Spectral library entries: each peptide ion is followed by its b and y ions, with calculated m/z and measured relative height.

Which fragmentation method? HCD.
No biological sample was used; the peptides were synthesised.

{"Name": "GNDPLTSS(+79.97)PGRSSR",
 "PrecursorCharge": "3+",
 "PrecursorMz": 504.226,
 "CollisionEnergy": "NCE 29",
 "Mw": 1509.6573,
 "ms2": {"172.072": [3401, "b2"],"175.119": [600, "y1"],"262.151": [200, "y2"],"287.099": [3000, "b3"],"330.183": [5200, "y6^2"],"349.183": [600, "y3"],"384.151": [200, "b4"],"413.682": [500, "y7^2"],"457.198": [1100, "y8^2"],"497.235": [200, "b5"],"505.284": [200, "y4"],"507.722": [6298, "y9^2"],"612.790": [9999, "y11^2"],"659.358": [1300, "y6"],"670.304": [1500, "y12^2"],"913.389": [200, "y8"]}}

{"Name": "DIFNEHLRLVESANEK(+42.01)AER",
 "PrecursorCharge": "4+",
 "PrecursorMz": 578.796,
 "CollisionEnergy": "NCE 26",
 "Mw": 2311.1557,
 "ms2": {"175.119": [2099, "y1"],"229.118": [1600, "b2"],"273.156": [1100, "y4^2"],"304.162": [2400, "y2"],"337.677": [800, "y5^2"],"375.199": [9999, "y3"],"394.698": [900, "y6^2"],"513.262": [200, "b8^2"],"545.304": [4799, "y4"],"569.804": [1600, "b9^2"],"619.338": [900, "b10^2"],"646.333": [200, "y16^3"],"646.662": [200, "b16^3"],"674.347": [2199, "y5"],"683.859": [2800, "b11^2"],"695.355": [2099, "y17^3"],"727.375": [3999, "b12^2"],"762.894": [1999, "b13^2"],"788.390": [1200, "y6"],"819.915": [3000, "b14^2"],"884.437": [6000, "b15^2"],"1237.669": [600, "b10"]}}

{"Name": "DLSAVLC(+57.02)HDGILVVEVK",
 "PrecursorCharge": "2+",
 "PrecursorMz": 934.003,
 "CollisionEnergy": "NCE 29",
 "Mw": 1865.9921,
 "ms2": {"147.113": [6020, "y1"],"229.118": [4772, "b2"],"246.181": [9999, "y2"],"316.150": [2159, "b3"],"375.224": [7270, "y3"],"387.187": [6816, "b4"],"474.292": [8407, "y4"],"486.256": [9203, "b5"],"554.822": [1363, "y10^2"],"573.361": [3523, "y5"],"591.285": [1817, "b11^2"],"599.340": [3069, "b6"],"634.837": [2842, "y11^2"],"647.827": [4772, "b12^2"],"686.445": [3864, "y6"],"691.379": [5795, "y12^2"],"697.361": [6020, "b13^2"],"740.913": [3635, "y13^2"],"746.895": [2273, "b14^2"],"776.432": [4431, "y14^2"],"811.416": [1932, "b15^2"],"819.948": [5229, "y15^2"],"856.550": [3864, "y8"],"876.490": [3977, "y16^2"],"896.429": [1817, "b8"],"971.577": [3750, "y9"],"1011.456": [3069, "b9"],"1068.478": [2273, "b10"],"1108.636": [7612, "y10"],"1181.562": [6137, "b11"],"1268.667": [8295, "y11"],"1294.646": [4885, "b12"],"1381.751": [4658, "y12"],"1393.714": [4318, "b13"],"1492.783": [2159, "b14"]}}

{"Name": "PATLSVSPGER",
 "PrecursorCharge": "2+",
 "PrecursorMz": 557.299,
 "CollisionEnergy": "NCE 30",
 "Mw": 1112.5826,
 "ms2": {"169.097": [5000, "b2"],"175.119": [1999, "y1"],"270.145": [5497, "b3"],"383.229": [1500, "b4"],"422.730": [200, "y8^2"],"458.236": [1899, "y4"],"470.261": [1000, "b5"],"545.268": [4799, "y5"],"569.329": [200, "b6"],"644.336": [3300, "y6"],"731.368": [9999, "y7"],"844.452": [3899, "y8"],"945.500": [6401, "y9"],"1016.537": [2099, "y10"]}}

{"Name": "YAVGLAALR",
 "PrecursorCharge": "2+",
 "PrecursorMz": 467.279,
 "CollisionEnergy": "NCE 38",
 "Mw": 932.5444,
 "ms2": {"175.119": [2700, "y1"],"235.108": [4599, "b2"],"288.203": [400, "y2"],"334.176": [200, "b3"],"359.240": [1000, "y3"],"430.277": [2600, "y4"],"543.361": [1400, "y5"],"600.383": [9999, "y6"],"699.451": [7099, "y7"],"770.488": [3100, "y8"]}}

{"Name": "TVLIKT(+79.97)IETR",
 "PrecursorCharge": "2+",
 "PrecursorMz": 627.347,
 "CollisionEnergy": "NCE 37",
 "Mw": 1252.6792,
 "ms2": {"175.119": [2900, "y1"],"201.123": [9999, "b2"],"276.167": [5097, "y2"],"314.207": [4499, "b3"],"405.209": [1500, "y3"],"414.205": [800, "y6^2"],"427.292": [400, "b4"],"518.293": [2800, "y4"],"527.289": [600, "y8^2"],"576.823": [300, "y9^2"],"699.307": [300, "y5"],"827.402": [400, "y6"],"940.486": [500, "y7"],"1053.570": [400, "y8"]}}

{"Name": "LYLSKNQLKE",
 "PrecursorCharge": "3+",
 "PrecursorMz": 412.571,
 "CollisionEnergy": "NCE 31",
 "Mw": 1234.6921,
 "ms2": {"148.060": [7402, "y1"],"276.155": [5698, "y2"],"277.155": [5898, "b2"],"380.222": [2700, "y6^2"],"389.239": [1600, "y3"],"390.239": [300, "b3"],"423.738": [7699, "y7^2"],"424.237": [3501, "b7^2"],"480.280": [9999, "y8^2"],"480.779": [6098, "b8^2"],"517.298": [900, "y4"],"561.811": [3899, "y9^2"],"631.341": [3501, "y5"],"759.436": [2700, "y6"],"846.468": [8598, "y7"],"847.467": [4499, "b7"],"959.552": [800, "y8"]}}

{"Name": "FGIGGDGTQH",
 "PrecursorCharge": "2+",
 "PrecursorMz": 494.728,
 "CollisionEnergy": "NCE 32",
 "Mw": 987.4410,
 "ms2": {"156.077": [2500, "y1"],"205.097": [2800, "b2"],"284.135": [800, "y2"],"318.181": [200, "b3"],"385.183": [300, "y3"],"392.683": [300, "y8^2"],"442.204": [1700, "y4"],"557.231": [500, "y5"],"614.253": [1800, "y6"],"671.274": [9999, "y7"],"784.358": [1100, "y8"],"841.380": [2199, "y9"]}}

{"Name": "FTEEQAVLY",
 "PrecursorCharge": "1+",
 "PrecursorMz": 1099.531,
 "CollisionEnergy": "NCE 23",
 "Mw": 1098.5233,
 "ms2": {"378.166": [200, "b3"],"507.209": [600, "b4"],"593.329": [500, "y5"],"635.267": [1600, "b5"],"706.304": [5297, "b6"],"722.372": [200, "y6"],"805.373": [9999, "b7"],"918.457": [6899, "b8"]}}

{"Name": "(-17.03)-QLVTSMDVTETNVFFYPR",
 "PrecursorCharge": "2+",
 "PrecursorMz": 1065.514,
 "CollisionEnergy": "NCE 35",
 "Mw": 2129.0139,
 "ms2": {"175.119": [3401, "y1"],"225.123": [2400, "b2"],"272.172": [6298, "y2"],"324.192": [3999, "b3"],"425.239": [4899, "b4"],"435.235": [6201, "y3"],"512.271": [1600, "b5"],"582.303": [3000, "y4"],"729.372": [5600, "y5"],"758.339": [1300, "b7"],"828.440": [1100, "y6"],"942.483": [1999, "y7"],"1043.531": [5400, "y8"],"1172.573": [4199, "y9"],"1273.621": [9999, "y10"],"1372.690": [2199, "y11"],"1487.717": [3701, "y12"],"1618.757": [1700, "y13"]}}

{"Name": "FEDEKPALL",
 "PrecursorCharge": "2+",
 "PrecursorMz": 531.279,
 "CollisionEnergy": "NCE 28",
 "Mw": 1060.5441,
 "ms2": {"132.102": [2099, "y1"],"245.186": [1000, "y2"],"277.118": [5000, "b2"],"392.145": [800, "b3"],"409.190": [200, "b7^2"],"413.276": [2600, "y4"],"465.732": [800, "b8^2"],"521.188": [600, "b4"],"541.371": [900, "y5"],"649.283": [400, "b5"],"670.413": [1300, "y6"],"785.440": [9999, "y7"],"817.373": [1800, "b7"],"914.483": [2900, "y8"],"930.457": [3000, "b8"]}}